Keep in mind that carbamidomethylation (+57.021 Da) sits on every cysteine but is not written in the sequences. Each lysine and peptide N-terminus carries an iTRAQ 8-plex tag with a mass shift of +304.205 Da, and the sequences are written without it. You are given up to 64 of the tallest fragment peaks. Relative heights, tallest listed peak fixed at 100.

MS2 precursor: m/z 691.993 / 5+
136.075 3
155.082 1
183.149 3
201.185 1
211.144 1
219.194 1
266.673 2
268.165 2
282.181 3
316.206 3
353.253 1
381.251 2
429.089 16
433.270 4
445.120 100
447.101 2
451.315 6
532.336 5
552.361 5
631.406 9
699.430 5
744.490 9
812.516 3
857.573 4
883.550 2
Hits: {"QVVLIPGLISGLEEDQYGM(ox)PLAIFTK": 0.90}
PTMs: oxidation on M19
Calculated mass: 3454.9247 Da
Bond coverage: 10 of 25
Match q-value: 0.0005
Peak labels: b4 744.49, b3 631.41, y1 451.32, y3 699.43, b2 532.34, y2 552.36, b5 857.57, b1 433.27, Y immonium 136.08, y4 812.52, internal-PLA 282.18, y5 883.55, internal-LIPG 381.25, internal-IPG 268.17

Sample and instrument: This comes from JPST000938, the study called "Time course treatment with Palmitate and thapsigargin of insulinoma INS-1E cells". Origin (species): Rattus rattus. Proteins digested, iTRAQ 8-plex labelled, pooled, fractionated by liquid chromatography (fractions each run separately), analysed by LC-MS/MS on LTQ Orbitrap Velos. Recorded for this sample: material: INS-1E insulinoma cells; strain: INS-1E. Protease: trypsin. Which instrument and fragmentation? LTQ Orbitrap Velos and HCD.